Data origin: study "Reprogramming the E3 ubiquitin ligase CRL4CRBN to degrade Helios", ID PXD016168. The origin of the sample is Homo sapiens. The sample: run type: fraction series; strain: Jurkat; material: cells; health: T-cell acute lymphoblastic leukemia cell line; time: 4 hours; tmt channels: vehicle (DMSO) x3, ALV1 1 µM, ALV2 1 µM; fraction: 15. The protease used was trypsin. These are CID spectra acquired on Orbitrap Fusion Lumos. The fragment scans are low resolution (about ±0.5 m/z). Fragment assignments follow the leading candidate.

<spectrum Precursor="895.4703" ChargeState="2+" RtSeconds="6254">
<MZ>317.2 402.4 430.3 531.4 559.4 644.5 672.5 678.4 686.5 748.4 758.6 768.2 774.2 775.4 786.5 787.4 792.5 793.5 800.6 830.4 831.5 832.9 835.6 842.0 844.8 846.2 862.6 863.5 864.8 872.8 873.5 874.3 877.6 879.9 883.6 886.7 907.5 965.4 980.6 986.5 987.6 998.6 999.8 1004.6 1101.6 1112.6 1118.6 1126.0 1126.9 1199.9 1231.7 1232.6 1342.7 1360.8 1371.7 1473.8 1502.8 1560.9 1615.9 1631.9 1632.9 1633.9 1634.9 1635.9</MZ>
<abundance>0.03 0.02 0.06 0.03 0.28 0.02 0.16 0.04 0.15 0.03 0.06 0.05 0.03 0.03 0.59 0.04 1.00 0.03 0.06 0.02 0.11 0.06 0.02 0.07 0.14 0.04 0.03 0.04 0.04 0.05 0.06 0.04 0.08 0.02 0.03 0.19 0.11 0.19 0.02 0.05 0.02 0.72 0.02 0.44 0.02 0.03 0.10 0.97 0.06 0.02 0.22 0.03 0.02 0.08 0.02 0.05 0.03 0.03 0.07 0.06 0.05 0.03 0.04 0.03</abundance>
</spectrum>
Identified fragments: b1 (317.2), b2 (430.3), a3 (531.4), b3 (559.4), a4 (644.5), b4 (672.5), y6 (678.4), a5 (758.6), y7-NH3 (775.4), b5 (786.5), b5 M+1 (787.4), y7 (792.5), y7 M+1 (793.5), b6 (883.6), prec-H2O^2+ (886.7), y8 (907.5), b7-H2O (980.6), y9-H2O (986.5), b7 (998.6), b7 M+1 (999.8), y9 (1004.6), y10-NH3 (1101.6), b8 (1112.6), y10 (1118.6), y11 (1231.7), y11 M+1 (1232.6), y12-H2O (1342.7), y12 (1360.8), b11 (1371.7), y13 (1473.8), b12 (1502.8), b13 (1615.9)
Ranked matches:
1. (tmt)-SLELNPN(deam)NSTAMLR | confident
PTMs: a TMT 6/10/11-plex tag on the N-terminus and deamidation on N7
Calculated monoisotopic mass: 1788.9243 Da
Matched intensity: 64%
Bonds covered: 11 of 13
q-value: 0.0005
From protein: Protein SGT1 homolog (SUGT1, Q9Y2Z0)
Protein positions: 71-84
Organism: Homo sapiens
Measured neutral mass: 1788.926 Da
Order taken from the database: S9-A11